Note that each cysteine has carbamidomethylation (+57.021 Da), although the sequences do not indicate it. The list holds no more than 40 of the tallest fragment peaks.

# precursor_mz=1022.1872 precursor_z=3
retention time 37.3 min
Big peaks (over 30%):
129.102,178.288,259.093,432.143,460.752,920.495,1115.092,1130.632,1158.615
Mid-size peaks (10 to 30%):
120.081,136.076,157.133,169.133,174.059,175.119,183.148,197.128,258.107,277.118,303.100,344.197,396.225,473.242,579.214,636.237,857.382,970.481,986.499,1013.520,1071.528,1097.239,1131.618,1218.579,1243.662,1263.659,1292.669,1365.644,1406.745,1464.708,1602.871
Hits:
* (ac)-MEEFGISPGQLVAVFWDKSSPEEALKK (prob. 0.90)
Molecular formula: C140H214N32O43S; Calculated mass: 3063.5263 Da; Mass error: +4.4 ppm; Order not fixed by the main ion series: P8-K27
Ions assigned:
y20^2: 1115.092
y1-18: 129.102
b3: 432.143
y21^2: 1158.615
y23^2: 1243.662
imm F: 120.081
b2: 303.100
b5: 636.237
b4: 579.214
b1: 174.059
internal PGQL: 396.225

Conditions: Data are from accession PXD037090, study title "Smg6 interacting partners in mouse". The biological source of the sample is Mus musculus. Adult mouse testis lysate in nondenaturing buffer; IP with anti-SMG6, anti-SMG7 or rabbit IgG on Dynabeads Protein G; washed; nanoLC (C18, 30 min gradient) Orbitrap MS with HCD data-dependent acquisition. The sample: material: chromatoid body from testis; genotype: control (Smg6 floxed, Ngn3-Cre negative); extract: DDX4 immunoprecipitation (chromatoid body isolation). Digested with trypsin. MS2 spectra: HCD, acquired on LTQ Orbitrap Elite.